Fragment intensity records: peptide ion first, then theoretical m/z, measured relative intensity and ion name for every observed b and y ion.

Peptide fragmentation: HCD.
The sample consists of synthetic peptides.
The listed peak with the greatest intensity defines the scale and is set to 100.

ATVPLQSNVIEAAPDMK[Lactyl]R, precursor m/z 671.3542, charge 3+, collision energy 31
  173.092 = 9% = b2
  175.119 = 29% = y1
  272.160 = 4% = b3
  359.681 = 40% = y5^2
  369.213 = 3% = b4
  395.200 = 6% = y6^2
  506.276 = 15% = y3
  610.356 = 1% = b6
  621.302 = 10% = y4
  697.388 = 1% = b7
  718.355 = 100% = y5
  765.883 = 1% = y13^2
  789.392 = 15% = y6
  811.431 = 8% = b8
  860.429 = 17% = y7
  870.951 = 2% = y15^2
  910.499 = 15% = b9
  920.485 = 11% = y16^2
  989.472 = 21% = y8
  1023.583 = 6% = b10
  1102.556 = 6% = y9
  1152.626 = 1% = b11
  1315.667 = 1% = y11
  1402.699 = 1% = y12

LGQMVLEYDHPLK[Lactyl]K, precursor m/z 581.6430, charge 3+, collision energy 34
  147.113 = 25% = y1
  171.113 = 45% = b2
  279.186 = 4% = y4^2
  299.171 = 50% = b3
  347.229 = 30% = y2
  347.716 = 11% = y5^2
  405.229 = 5% = y6^2
  430.212 = 6% = b4
  460.313 = 12% = y3
  486.761 = 17% = y7^2
  529.280 = 5% = b5
  551.282 = 21% = y8^2
  557.366 = 100% = y4
  607.824 = 52% = y9^2
  657.359 = 22% = y10^2
  694.425 = 40% = y5
  722.879 = 15% = y11^2
  809.452 = 35% = y6
  815.419 = 10% = y13^2
  934.470 = 2% = b8
  972.515 = 46% = y7
  1101.557 = 60% = y8
  1214.642 = 67% = y9
  1313.710 = 17% = y10
  1444.750 = 8% = y11

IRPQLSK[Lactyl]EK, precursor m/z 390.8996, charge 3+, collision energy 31
  147.113 = 100% = y1
  184.126 = 2% = b3^2
  238.639 = 2% = y3^2
  270.192 = 32% = b2
  276.155 = 20% = y2
  282.155 = 4% = y4^2
  304.698 = 7% = b5^2
  348.214 = 8% = b6^2
  367.245 = 1% = b3
  451.253 = 19% = y7^2
  476.271 = 22% = y3
  495.304 = 64% = b4
  529.304 = 20% = y8^2
  563.304 = 73% = y4
  608.388 = 10% = b5
  676.388 = 13% = y5
  695.420 = 1% = b6
  804.446 = 2% = y6

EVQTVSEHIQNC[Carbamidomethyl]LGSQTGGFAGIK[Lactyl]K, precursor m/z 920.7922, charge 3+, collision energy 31
  147.113 = 34% = y1
  229.118 = 21% = b2
  347.229 = 100% = y2
  357.177 = 40% = b3
  425.245 = 5% = y8^2
  458.225 = 16% = b4
  460.313 = 3% = y3
  475.769 = 4% = y9^2
  512.259 = 9% = b9^2
  517.334 = 48% = y4
  557.293 = 15% = b5
  588.372 = 21% = y5
  633.310 = 1% = b11^2
  644.325 = 14% = b6
  735.440 = 9% = y6
  773.368 = 1% = b7
  792.461 = 41% = y7
  849.483 = 77% = y8
  910.427 = 6% = b8
  950.531 = 52% = y9
  984.958 = 5% = b18^2
  1078.589 = 19% = y10
  1102.542 = 2% = y20^2
  1151.569 = 8% = b10
  1165.621 = 26% = y11
  1222.643 = 38% = y12
  1265.612 = 11% = b11
  1335.727 = 5% = y13
  1425.643 = 4% = b12
  1495.757 = 2% = y14
  1595.748 = 5% = b14
  1810.839 = 3% = b16

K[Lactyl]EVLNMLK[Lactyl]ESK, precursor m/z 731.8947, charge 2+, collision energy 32
  147.113 = 28% = y1
  234.145 = 17% = y2
  330.166 = 100% = b2
  363.187 = 31% = y3
  429.234 = 61% = b3
  542.318 = 3% = b4
  563.304 = 27% = y4
  567.315 = 5% = y9^2
  656.361 = 9% = b5
  676.388 = 18% = y5
  787.402 = 4% = b6
  807.428 = 23% = y6
  900.486 = 4% = b7
  921.471 = 52% = y7
  1034.555 = 37% = y8
  1133.623 = 57% = y9
  1262.666 = 5% = y10

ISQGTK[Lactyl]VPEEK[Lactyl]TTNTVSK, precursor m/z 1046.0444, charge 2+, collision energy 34
  147.113 = 2% = y1
  234.145 = 6% = y2
  329.182 = 2% = b3
  333.213 = 3% = y3
  434.261 = 2% = y4
  487.251 = 3% = b5
  548.304 = 5% = y5
  649.352 = 8% = y6
  653.330 = 5% = y11^2
  687.367 = 6% = b6
  750.399 = 11% = y7
  786.436 = 4% = b7
  950.515 = 6% = y8
  1079.558 = 6% = y9
  1208.600 = 4% = y10
  1305.653 = 100% = y11
  1404.722 = 15% = y12
  1762.907 = 4% = y15

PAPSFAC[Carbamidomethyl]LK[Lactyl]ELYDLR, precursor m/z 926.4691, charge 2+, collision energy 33
  169.097 = 28% = b2
  175.119 = 69% = y1
  266.150 = 11% = b3
  288.203 = 100% = y2
  403.230 = 11% = y3
  566.293 = 17% = y4
  679.377 = 18% = y5
  808.420 = 40% = y6
  1008.536 = 37% = y7
  1121.620 = 29% = y8

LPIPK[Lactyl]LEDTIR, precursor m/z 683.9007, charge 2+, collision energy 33
  175.119 = 14% = y1
  211.144 = 41% = b2
  324.228 = 6% = b3
  389.251 = 8% = y3
  473.764 = 1% = y7^2
  504.278 = 3% = y4
  522.290 = 55% = y8^2
  540.303 = 2% = b9^2
  578.832 = 4% = y9^2
  627.359 = 2% = y10^2
  633.320 = 6% = y5
  746.404 = 13% = y6
  946.520 = 8% = y7
  1043.573 = 100% = y8
  1156.657 = 12% = y9
  1253.710 = 3% = y10

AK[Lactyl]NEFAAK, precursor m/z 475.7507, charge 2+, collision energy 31
  147.113 = 79% = y1
  218.150 = 18% = y2
  272.160 = 25% = b2
  289.187 = 13% = y3
  386.203 = 4% = b3
  436.255 = 18% = y4
  440.232 = 43% = y7^2
  515.246 = 12% = b4
  565.298 = 21% = y5
  662.314 = 17% = b5
  679.341 = 100% = y6
  804.389 = 1% = b7
  879.457 = 6% = y7

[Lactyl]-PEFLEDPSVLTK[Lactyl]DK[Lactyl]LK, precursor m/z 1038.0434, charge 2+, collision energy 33
  147.113 = 9% = y1
  170.081 = 46% = b1
  260.197 = 4% = y2
  299.124 = 100% = b2
  446.192 = 45% = b3
  460.313 = 9% = y3
  559.276 = 11% = b4
  575.340 = 13% = y4
  775.456 = 10% = y5
  876.504 = 16% = y6
  989.588 = 18% = y7
  1088.656 = 5% = y8
  1175.688 = 4% = y9
  1272.741 = 25% = y10
  1387.768 = 10% = y11
  1516.810 = 6% = y12

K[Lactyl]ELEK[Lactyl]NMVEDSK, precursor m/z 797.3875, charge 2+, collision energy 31
  147.113 = 24% = y1
  234.145 = 45% = y2
  330.166 = 100% = b2
  349.172 = 21% = y3
  443.250 = 26% = b3
  443.729 = 3% = b6^2
  478.214 = 29% = y4
  509.250 = 7% = b7^2
  572.293 = 12% = b4
  577.283 = 39% = y5
  623.305 = 3% = b9^2
  632.808 = 4% = y10^2
  708.323 = 14% = y6
  772.409 = 2% = b5
  822.366 = 30% = y7
  886.452 = 3% = b6
  1017.492 = 1% = b7
  1022.482 = 41% = y8
  1116.561 = 1% = b8
  1151.525 = 29% = y9
  1264.609 = 38% = y10
  1393.651 = 10% = y11

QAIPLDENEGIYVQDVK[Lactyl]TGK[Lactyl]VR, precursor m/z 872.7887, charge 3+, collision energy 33
  175.119 = 67% = y1
  200.103 = 12% = b2
  274.187 = 20% = y2
  416.748 = 12% = y6^2
  474.303 = 18% = y3
  531.325 = 54% = y4
  632.373 = 87% = y5
  832.489 = 100% = y6
  931.557 = 51% = y7
  1046.584 = 78% = y8
  1174.643 = 79% = y9
  1273.711 = 35% = y10
  1436.774 = 21% = y11